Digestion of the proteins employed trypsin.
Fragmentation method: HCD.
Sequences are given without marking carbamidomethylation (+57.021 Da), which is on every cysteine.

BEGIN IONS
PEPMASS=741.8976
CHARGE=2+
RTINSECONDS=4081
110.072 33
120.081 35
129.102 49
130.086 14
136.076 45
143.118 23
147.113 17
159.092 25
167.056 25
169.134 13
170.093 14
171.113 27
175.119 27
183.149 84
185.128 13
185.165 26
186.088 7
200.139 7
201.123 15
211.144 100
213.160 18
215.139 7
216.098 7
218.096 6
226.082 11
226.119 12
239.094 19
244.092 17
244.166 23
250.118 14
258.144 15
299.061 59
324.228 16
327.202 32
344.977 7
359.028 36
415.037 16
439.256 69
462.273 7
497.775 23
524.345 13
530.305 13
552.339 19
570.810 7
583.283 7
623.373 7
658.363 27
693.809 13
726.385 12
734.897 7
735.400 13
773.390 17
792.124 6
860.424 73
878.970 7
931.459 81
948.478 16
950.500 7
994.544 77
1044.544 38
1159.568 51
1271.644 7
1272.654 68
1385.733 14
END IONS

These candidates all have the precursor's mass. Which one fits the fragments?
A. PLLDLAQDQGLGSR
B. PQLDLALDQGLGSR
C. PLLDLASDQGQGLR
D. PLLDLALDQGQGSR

Candidate C. Number of matched b and y ions: 12 for A, 3 for B, 15 for C and 12 for D.

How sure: 99%
Matched peaks: {"y1": 175.12, "y5": 530.31, "y6": 658.36, "y7": 773.39, "y8": 860.42, "y9": 931.46, "y10": 1044.54, "y11": 1159.57, "y12": 1272.65, "y13": 1385.73, "b2": 211.14, "b3": 324.23, "b4": 439.26, "b5": 552.34, "b6": 623.37, "a2": 183.15, "a5": 524.35, "int(GL-CO)": 143.12, "int(GL)": 171.11, "int(LA)": 185.13, "int(QG)": 186.09, "int(DQ-CO)": 216.10, "int(DQ)": 244.09}